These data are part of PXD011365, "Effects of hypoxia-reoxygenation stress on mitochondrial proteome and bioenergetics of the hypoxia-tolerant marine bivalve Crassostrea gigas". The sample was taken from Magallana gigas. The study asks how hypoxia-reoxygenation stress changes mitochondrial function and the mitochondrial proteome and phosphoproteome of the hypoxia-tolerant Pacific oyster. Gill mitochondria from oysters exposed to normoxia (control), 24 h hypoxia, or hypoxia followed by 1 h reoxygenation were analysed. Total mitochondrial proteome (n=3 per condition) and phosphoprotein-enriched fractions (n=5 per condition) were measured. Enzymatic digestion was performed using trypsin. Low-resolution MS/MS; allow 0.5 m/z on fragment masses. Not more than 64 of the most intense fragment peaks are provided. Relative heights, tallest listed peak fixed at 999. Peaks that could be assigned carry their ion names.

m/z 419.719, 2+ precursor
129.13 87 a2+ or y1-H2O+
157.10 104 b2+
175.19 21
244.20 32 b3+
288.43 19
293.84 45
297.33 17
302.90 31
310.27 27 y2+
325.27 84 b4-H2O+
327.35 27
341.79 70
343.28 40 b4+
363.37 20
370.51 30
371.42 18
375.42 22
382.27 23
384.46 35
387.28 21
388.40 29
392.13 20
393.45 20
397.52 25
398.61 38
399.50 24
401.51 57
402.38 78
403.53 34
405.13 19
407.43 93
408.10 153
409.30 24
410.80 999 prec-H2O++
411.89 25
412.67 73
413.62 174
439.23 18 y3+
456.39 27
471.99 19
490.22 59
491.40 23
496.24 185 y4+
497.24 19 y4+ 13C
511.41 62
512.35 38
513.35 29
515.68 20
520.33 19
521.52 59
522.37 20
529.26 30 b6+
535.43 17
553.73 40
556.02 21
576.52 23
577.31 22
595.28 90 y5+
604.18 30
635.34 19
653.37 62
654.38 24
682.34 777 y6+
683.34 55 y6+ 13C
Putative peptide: GVSVGEYK
How sure: 99%
Modifications: none | Formula: C37H59N9O13 | Intensity explained: 57% | Bond coverage: 5 of 7 | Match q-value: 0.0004 | Residues the ladder does not order: G1-V2, Y7-K8